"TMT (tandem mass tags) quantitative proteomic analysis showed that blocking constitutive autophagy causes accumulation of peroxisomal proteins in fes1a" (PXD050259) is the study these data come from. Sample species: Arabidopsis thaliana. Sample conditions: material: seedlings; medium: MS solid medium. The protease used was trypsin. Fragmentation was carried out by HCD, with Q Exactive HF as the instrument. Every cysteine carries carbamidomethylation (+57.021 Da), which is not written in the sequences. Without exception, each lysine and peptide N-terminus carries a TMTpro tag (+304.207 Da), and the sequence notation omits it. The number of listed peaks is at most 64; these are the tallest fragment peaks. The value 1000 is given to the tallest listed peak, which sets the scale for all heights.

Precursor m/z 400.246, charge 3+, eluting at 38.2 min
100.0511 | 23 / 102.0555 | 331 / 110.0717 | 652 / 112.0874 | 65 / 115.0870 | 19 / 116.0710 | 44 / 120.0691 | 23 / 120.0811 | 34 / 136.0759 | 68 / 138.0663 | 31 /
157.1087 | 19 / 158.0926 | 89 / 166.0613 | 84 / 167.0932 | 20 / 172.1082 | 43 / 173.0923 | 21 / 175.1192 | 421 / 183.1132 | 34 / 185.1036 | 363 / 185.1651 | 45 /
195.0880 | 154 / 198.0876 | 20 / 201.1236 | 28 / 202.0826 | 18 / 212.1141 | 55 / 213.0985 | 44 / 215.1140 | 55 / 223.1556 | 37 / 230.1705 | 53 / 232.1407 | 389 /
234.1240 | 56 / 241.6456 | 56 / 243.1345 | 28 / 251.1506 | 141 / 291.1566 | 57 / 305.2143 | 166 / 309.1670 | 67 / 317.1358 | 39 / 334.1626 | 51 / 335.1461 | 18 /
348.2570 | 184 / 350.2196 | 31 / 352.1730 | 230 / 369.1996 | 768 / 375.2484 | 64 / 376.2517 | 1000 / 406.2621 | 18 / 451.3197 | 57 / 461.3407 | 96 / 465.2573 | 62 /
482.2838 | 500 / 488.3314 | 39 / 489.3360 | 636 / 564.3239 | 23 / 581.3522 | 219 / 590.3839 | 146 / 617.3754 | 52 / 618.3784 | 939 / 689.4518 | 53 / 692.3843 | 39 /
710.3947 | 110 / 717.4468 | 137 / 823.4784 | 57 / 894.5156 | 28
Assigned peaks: 376.2517 = b1, 618.3784 = b3, 369.1996 = y3, 110.0717 = H immonium, 489.3360 = b2, 482.2838 = y4, 175.1192 = y1, 232.1407 = y2, 185.1036 = y3^2+, 102.0555 = E immonium, 352.1730 = y3-NH3, 581.3522 = y5, 348.2570 = a1, 305.2143 = whole tag, 195.0880 = int(HG), 590.3839 = a3, 251.1506 = int(IH), 717.4468 = b4, 710.3947 = y6, 461.3407 = a2, 158.0926 = y1-NH3, 112.0874 = R-NH3 immonium, 465.2573 = y4-NH3, 823.4784 = y7, 241.6456 = y4^2+, 215.1140 = y2-NH3, 689.4518 = a4, 692.3843 = y6-H2O, 223.1556 = int(IH-CO), 350.2196 = int(VIH), 243.1345 = int(LE), 564.3239 = y5-NH3, 167.0932 = int(HG-CO), 157.1087 = y1-H2O
Candidates, best first:
  ALEVIHGR (near certain)
Modified residues: only the fixed ones; Theoretical neutral mass: 1197.7154 Da; Matched intensity: 87%; Backbone bonds with an ion: 7 of 7; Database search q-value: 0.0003; From protein: Chlorophyll a-b binding protein 3, chloroplastic (LHCB3, Q9S7M0); Organism: Arabidopsis thaliana